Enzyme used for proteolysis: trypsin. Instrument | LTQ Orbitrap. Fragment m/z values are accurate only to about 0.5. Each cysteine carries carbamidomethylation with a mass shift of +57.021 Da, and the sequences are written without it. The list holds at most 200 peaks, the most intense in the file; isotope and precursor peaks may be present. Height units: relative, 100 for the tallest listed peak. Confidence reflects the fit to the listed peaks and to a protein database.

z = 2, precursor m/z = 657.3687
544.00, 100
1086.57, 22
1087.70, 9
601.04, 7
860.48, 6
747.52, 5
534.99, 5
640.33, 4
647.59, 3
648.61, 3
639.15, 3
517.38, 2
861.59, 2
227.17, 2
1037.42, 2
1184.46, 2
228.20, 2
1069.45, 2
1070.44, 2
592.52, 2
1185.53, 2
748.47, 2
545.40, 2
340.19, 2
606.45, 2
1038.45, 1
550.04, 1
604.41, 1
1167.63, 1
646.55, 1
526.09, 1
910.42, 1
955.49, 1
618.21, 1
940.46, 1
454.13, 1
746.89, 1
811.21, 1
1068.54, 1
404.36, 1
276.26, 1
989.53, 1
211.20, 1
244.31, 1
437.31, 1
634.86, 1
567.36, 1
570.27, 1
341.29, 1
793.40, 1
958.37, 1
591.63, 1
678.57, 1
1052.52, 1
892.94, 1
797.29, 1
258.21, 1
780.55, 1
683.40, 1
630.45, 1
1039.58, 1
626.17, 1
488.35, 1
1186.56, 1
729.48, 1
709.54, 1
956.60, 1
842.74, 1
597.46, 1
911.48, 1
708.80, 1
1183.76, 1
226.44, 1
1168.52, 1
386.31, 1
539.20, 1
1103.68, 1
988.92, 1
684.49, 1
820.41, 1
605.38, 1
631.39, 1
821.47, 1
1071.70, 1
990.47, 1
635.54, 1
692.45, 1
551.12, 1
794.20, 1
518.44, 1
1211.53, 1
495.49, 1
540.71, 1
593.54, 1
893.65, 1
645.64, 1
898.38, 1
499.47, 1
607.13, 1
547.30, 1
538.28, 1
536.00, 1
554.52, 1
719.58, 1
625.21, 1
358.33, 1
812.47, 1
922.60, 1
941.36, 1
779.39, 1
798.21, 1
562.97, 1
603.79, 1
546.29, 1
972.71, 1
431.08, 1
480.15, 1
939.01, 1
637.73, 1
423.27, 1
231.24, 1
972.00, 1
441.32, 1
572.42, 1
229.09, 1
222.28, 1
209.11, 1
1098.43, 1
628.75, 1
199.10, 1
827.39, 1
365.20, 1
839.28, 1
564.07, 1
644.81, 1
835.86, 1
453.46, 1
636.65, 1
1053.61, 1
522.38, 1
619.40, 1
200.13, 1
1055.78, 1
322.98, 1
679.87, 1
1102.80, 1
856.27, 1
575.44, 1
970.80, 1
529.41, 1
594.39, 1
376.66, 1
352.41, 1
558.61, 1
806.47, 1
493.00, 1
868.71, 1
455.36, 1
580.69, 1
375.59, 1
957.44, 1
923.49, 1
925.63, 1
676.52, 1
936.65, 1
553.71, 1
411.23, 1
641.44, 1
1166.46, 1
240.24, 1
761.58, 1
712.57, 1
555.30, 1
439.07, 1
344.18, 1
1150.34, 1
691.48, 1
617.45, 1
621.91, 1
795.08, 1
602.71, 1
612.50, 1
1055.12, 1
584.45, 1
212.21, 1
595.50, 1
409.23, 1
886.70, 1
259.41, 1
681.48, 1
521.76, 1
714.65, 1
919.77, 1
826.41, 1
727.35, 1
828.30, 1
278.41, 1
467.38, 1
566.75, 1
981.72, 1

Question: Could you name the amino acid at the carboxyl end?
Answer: K (lysine).

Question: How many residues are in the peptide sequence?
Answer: Length: 11 residues.

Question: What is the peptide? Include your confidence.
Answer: LNPEITELKEK
Assignment confidence: very strong, 99%

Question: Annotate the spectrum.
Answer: y4+ at 517.38, y6+ at 747.52, y7+ at 860.48, y9+ at 1086.57, y9++ at 544.00, y10++ at 601.04, y9-H2O++ at 534.99, a6+ at 640.33, y4+ 13C at 518.44, y6+ 13C at 748.47, y7+ 13C at 861.59, y9+ 13C at 1087.70

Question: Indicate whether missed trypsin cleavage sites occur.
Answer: The missed-cleavage count is 1, with no cut after K9.

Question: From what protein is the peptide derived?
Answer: Structural maintenance of chromosomes protein (P0030G11.15, Q6Z6I4), residues 791 to 801; the same sequence is also encoded elsewhere (other genes: 2).

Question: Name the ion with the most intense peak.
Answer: The annotation at m/z 544.00 is y9++, which stands for the last 9 residues (PEITELKEK), charge 2+.

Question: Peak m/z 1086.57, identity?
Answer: m/z 1086.57 is labelled y9+, which refers to the last 9 residues (PEITELKEK), charge 1+.